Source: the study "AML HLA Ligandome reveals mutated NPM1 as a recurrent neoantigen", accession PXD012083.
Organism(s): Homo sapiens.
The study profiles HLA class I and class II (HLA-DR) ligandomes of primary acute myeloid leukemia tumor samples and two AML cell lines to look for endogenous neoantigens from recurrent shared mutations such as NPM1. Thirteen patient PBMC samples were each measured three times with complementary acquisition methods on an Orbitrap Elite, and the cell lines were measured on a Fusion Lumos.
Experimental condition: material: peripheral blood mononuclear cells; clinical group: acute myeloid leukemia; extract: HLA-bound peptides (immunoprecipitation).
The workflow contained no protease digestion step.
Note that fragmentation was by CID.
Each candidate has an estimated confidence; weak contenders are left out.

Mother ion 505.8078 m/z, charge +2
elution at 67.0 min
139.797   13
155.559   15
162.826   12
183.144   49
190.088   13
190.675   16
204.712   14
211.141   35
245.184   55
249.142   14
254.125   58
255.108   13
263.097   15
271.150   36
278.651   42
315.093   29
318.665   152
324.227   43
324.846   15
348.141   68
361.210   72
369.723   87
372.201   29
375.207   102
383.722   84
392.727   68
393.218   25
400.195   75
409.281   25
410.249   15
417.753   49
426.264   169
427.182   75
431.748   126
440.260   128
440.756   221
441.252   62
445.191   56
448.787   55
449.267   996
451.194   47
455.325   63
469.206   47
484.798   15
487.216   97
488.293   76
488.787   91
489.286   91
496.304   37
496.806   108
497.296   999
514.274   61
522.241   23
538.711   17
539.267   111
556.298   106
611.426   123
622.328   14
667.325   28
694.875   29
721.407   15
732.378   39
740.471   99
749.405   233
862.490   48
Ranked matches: {"NRERPLLL": "confident, 99%"}
Molecular formula: C44H79N15O12
Theoretical neutral mass: 1009.6033 Da
Matched intensity: 49%
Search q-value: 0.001
Organism: Homo sapiens
Neutral mass: 1009.601 Da
Annotation: y2 +LL (245.184), y4 +PL (455.325), y5 +R (611.426), y6 +E (740.471), y7++ +R (448.787), b2 +NR (271.150), b3 +E (400.195), b4 +R (556.298), b4++ (278.651), b6++ +PL (383.722), b7++ +L (440.260), b2-NH3 (254.125), b4-NH3 (539.267), b5-NH3++ (318.665), b6-NH3 (749.405), b6-NH3++ (375.207), b7-NH3 (862.490), b7-NH3++ (431.748), a3 (372.201), prec-H2O++ (496.806), prec-NH3++ (497.296), int PLL (324.227)